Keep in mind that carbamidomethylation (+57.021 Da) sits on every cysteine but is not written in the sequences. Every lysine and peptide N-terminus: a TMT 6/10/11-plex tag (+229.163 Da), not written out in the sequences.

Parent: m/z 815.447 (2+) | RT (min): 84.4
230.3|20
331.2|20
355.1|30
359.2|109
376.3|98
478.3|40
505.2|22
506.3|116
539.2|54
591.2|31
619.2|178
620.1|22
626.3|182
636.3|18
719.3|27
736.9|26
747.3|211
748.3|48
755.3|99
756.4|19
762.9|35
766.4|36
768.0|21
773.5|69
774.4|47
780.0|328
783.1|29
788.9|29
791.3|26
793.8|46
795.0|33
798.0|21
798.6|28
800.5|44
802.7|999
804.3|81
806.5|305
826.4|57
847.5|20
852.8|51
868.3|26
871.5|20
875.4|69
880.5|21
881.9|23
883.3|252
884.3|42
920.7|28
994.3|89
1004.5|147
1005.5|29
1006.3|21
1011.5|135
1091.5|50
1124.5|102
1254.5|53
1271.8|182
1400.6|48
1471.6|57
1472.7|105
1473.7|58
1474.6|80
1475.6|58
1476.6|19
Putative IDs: {"EFLQGAESYK": "99%"}
PTMs: only the fixed ones
Formula: C69[13C]8H118N14[15N]2O22
Monoisotopic mass: 1628.8816 Da
Intensity explained: 53%
Bonds covered: 9 of 9
Protein match: GRIP and coiled-coil domain-containing protein 2 (Gcc2, Q8CHG3)
Position in protein: 1003-1012
Protein's organism: Mus musculus
Observed mass: 1628.879 Da
Residues the ladder does not order: none
Marked peaks:
- 806.5: parent-H2O^2
- 883.3: y6
- 747.3: b4
- 626.3: y3
- 1271.8: y9
- 619.2: b3
- 1004.5: b7
- 1011.5: y7
- 506.3: b2 or y7^2
- 359.2: b1
- 1124.5: y8
- 755.3: y4
- 376.3: y1
- 994.3: y7-NH3
- 804.3: b5
- 875.4: b6
- 826.4: y5
- 539.2: y2
- 1254.5: b9
- 1091.5: b8
- 748.3: b4 M+1
- 884.3: y6 M+1
- 478.3: a2
- 591.2: a3
- 1005.5: b7 M+1
- 719.3: a4
- 620.1: b3 M+1
- 331.2: a1
- 756.4: y4 M+1

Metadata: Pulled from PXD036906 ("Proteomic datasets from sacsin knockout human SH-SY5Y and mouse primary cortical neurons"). Biological source: Mus musculus. Digest: trypsin. The method of fragmentation was CID. Fragment m/z values are accurate only to about 0.5.